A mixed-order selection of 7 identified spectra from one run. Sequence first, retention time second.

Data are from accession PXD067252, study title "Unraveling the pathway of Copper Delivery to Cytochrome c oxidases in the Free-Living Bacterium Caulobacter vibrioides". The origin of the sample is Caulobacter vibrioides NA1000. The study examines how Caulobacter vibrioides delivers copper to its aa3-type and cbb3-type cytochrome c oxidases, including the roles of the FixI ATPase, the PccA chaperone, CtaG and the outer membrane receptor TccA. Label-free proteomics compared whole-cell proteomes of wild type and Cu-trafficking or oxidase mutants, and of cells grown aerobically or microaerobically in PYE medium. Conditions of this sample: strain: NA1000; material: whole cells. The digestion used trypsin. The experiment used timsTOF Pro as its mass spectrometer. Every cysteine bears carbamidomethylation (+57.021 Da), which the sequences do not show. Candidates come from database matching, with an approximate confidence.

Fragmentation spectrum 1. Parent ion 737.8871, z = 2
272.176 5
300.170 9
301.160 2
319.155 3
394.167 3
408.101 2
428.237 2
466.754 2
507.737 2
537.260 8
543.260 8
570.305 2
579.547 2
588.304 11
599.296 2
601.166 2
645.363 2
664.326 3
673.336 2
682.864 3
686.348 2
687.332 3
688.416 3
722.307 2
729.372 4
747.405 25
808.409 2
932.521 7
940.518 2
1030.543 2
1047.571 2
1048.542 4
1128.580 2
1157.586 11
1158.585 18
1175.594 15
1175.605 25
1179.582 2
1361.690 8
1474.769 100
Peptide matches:
- IWQDGKPLFAGDK - 99%
Annotation:
272.176 5 a2
300.170 9 b2
301.160 2 n/a
319.155 3 y3
394.167 3 n/a
408.101 2 n/a
428.237 2 b3
466.754 2 n/a
507.737 2 n/a
537.260 8 y5
543.260 8 b4
570.305 2 b10-NH3²⁺
579.547 2 n/a
588.304 11 y11²⁺
599.296 2 n/a
601.166 2 n/a
645.363 2 n/a
664.326 3 n/a
673.336 2 n/a
682.864 3 n/a
686.348 2 n/a
687.332 3 n/a
688.416 3 n/a
722.307 2 n/a
729.372 4 prec-NH3²⁺
747.405 25 y7
808.409 2 b7-NH3
932.521 7 y9
940.518 2 n/a
1030.543 2 n/a
1047.571 2 n/a
1048.542 4 n/a
1128.580 2 n/a
1157.586 11 y11-H2O
1158.585 18 y11-NH3
1175.594 15 n/a
1175.605 25 y11
1179.582 2 n/a
1361.690 8 y12
1474.769 100 prec
Eluted at 31.9 min

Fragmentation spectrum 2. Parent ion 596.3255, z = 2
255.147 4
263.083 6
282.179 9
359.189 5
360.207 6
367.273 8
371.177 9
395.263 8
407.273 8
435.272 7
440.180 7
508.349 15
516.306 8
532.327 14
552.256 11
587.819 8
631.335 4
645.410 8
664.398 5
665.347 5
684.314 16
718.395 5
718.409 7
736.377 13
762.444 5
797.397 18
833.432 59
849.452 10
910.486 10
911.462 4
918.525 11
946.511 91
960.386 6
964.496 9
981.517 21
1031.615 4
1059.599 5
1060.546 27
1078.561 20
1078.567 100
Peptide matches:
- LPAILHWDLN - 90%
Annotation:
255.147 4 n/a
263.083 6 n/a
282.179 9 b3
359.189 5 n/a
360.207 6 n/a
367.273 8 a4
371.177 9 n/a
395.263 8 b4
407.273 8 n/a
435.272 7 internal AILH
440.180 7 n/a
508.349 15 b5
516.306 8 n/a
532.327 14 internal PAILH
552.256 11 internal LHWD
587.819 8 prec-NH3²⁺
631.335 4 n/a
645.410 8 b6
664.398 5 n/a
665.347 5 n/a
684.314 16 y5
718.395 5 n/a
718.409 7 internal PAILHW
736.377 13 n/a
762.444 5 n/a
797.397 18 y6
833.432 59 n/a
849.452 10 n/a
910.486 10 y7
911.462 4 n/a
918.525 11 a8
946.511 91 b8
960.386 6 n/a
964.496 9 y8-NH3
981.517 21 y8
1031.615 4 n/a
1059.599 5 b9
1060.546 27 y9-H2O
1078.561 20 n/a
1078.567 100 y9
Eluted at 44.0 min

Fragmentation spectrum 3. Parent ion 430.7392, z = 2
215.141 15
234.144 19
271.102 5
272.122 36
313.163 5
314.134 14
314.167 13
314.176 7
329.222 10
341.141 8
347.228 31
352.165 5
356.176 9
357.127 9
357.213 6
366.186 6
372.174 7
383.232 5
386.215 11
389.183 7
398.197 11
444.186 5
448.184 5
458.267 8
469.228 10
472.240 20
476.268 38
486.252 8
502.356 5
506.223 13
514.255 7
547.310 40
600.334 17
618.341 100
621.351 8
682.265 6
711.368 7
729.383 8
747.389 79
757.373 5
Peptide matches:
- LEAAELSK - 99%
Annotation:
215.141 15 a2
234.144 19 y2
271.102 5 n/a
272.122 36 internal EAA
313.163 5 n/a
314.134 14 n/a
314.167 13 b3
314.176 7 n/a
329.222 10 y3-H2O
341.141 8 n/a
347.228 31 y3
352.165 5 n/a
356.176 9 n/a
357.127 9 n/a
357.213 6 n/a
366.186 6 n/a
372.174 7 n/a
383.232 5 n/a
386.215 11 n/a
389.183 7 n/a
398.197 11 n/a
444.186 5 n/a
448.184 5 n/a
458.267 8 y4-H2O
469.228 10 n/a
472.240 20 n/a
476.268 38 y4
486.252 8 a5
502.356 5 n/a
506.223 13 n/a
514.255 7 b5
547.310 40 y5
600.334 17 y6-H2O
618.341 100 y6
621.351 8 n/a
682.265 6 n/a
711.368 7 n/a
729.383 8 y7-H2O
747.389 79 y7
757.373 5 n/a
Eluted at 20.8 min

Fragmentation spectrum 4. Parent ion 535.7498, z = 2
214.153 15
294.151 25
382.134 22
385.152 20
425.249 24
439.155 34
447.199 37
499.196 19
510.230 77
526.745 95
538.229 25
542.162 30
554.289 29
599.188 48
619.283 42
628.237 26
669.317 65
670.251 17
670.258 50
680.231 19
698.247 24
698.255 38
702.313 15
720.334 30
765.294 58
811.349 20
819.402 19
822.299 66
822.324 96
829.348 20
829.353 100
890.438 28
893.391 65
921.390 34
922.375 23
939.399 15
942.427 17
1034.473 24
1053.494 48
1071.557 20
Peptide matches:
- QLCDEHGVL - 99%
Annotation:
214.153 15 a2
294.151 25 n/a
382.134 22 internal DEH
385.152 20 b3-NH3
425.249 24 y4
439.155 34 internal DEHG
447.199 37 n/a
499.196 19 b4-H2O
510.230 77 n/a
526.745 95 prec-H2O²⁺
538.229 25 n/a
542.162 30 internal CDEH
554.289 29 y5
599.188 48 n/a
619.283 42 n/a
628.237 26 b5-H2O
669.317 65 y6
670.251 17 n/a
670.258 50 n/a
680.231 19 n/a
698.247 24 n/a
698.255 38 n/a
702.313 15 n/a
720.334 30 n/a
765.294 58 b6-H2O
811.349 20 y7-H2O
819.402 19 n/a
822.299 66 n/a
822.324 96 b7-H2O
829.348 20 n/a
829.353 100 y7
890.438 28 n/a
893.391 65 n/a
921.390 34 b8-H2O
922.375 23 b8-NH3
939.399 15 b8
942.427 17 y8
1034.473 24 n/a
1053.494 48 n/a
1071.557 20 n/a
Eluted at 26.9 min

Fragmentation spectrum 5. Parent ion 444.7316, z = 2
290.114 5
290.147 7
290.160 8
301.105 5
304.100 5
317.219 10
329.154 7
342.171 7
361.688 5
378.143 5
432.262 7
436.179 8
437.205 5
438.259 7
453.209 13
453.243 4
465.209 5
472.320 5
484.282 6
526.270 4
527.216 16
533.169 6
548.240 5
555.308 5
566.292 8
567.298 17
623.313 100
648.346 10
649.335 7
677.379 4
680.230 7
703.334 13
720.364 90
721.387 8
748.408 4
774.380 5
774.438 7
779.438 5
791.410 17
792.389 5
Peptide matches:
- PAPGLYDR - 99%
Annotation:
290.114 5 n/a
290.147 7 y2
290.160 8 n/a
301.105 5 n/a
304.100 5 n/a
317.219 10 n/a
329.154 7 n/a
342.171 7 n/a
361.688 5 n/a
378.143 5 n/a
432.262 7 n/a
436.179 8 y3-NH3
437.205 5 n/a
438.259 7 n/a
453.209 13 y3
453.243 4 n/a
465.209 5 n/a
472.320 5 n/a
484.282 6 n/a
526.270 4 n/a
527.216 16 n/a
533.169 6 n/a
548.240 5 n/a
555.308 5 n/a
566.292 8 y4
567.298 17 n/a
623.313 100 y5
648.346 10 n/a
649.335 7 n/a
677.379 4 n/a
680.230 7 n/a
703.334 13 y6-NH3
720.364 90 y6
721.387 8 n/a
748.408 4 n/a
774.380 5 y7-NH3
774.438 7 n/a
779.438 5 n/a
791.410 17 y7
792.389 5 n/a
Eluted at 32.4 min

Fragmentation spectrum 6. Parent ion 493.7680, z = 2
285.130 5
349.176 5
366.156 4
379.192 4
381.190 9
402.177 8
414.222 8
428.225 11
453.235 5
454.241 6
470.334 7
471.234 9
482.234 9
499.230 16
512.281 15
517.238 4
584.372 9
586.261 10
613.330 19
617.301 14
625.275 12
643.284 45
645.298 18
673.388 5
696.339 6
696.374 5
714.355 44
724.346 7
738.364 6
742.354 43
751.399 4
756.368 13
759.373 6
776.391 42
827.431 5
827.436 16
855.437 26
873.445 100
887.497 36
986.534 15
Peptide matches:
- LPYTHSGVL - 99%
Annotation:
285.130 5 n/a
349.176 5 n/a
366.156 4 n/a
379.192 4 n/a
381.190 9 internal HSGV
402.177 8 internal YTH
414.222 8 n/a
428.225 11 b8²⁺
453.235 5 n/a
454.241 6 n/a
470.334 7 n/a
471.234 9 n/a
482.234 9 n/a
499.230 16 internal PYTH
512.281 15 y5
517.238 4 n/a
584.372 9 n/a
586.261 10 internal PYTHS
613.330 19 y6
617.301 14 n/a
625.275 12 n/a
643.284 45 internal PYTHSG
645.298 18 n/a
673.388 5 n/a
696.339 6 n/a
696.374 5 n/a
714.355 44 n/a
724.346 7 n/a
738.364 6 b7-H2O
742.354 43 n/a
751.399 4 n/a
756.368 13 b7
759.373 6 n/a
776.391 42 y7
827.431 5 n/a
827.436 16 a8
855.437 26 b8
873.445 100 y8
887.497 36 n/a
986.534 15 prec
Eluted at 31.0 min

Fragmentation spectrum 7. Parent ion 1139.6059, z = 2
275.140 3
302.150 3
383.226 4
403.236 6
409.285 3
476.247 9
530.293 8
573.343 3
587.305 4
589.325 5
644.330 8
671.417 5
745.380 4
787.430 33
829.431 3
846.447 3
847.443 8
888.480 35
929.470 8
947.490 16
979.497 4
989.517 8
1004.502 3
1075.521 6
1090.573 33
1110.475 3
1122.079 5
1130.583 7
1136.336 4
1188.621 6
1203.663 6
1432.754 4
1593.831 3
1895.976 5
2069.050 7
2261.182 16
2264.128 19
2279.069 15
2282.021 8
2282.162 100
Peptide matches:
- PITAFNTTTGAITTTPTISDVR - 99%
Annotation:
275.140 3 n/a
302.150 3 n/a
383.226 4 b4
403.236 6 n/a
409.285 3 n/a
476.247 9 y4
530.293 8 b5
573.343 3 n/a
587.305 4 n/a
589.325 5 y5
644.330 8 b6
671.417 5 n/a
745.380 4 b7
787.430 33 y7
829.431 3 n/a
846.447 3 b8
847.443 8 n/a
888.480 35 y8
929.470 8 b9-H2O
947.490 16 b9
979.497 4 n/a
989.517 8 y9
1004.502 3 b10
1075.521 6 b11
1090.573 33 y10
1110.475 3 n/a
1122.079 5 n/a
1130.583 7 prec-H2O²⁺
1136.336 4 n/a
1188.621 6 b12
1203.663 6 y11
1432.754 4 y14
1593.831 3 n/a
1895.976 5 y18
2069.050 7 n/a
2261.182 16 n/a
2264.128 19 n/a
2279.069 15 n/a
2282.021 8 n/a
2282.162 100 n/a
Eluted at 39.3 min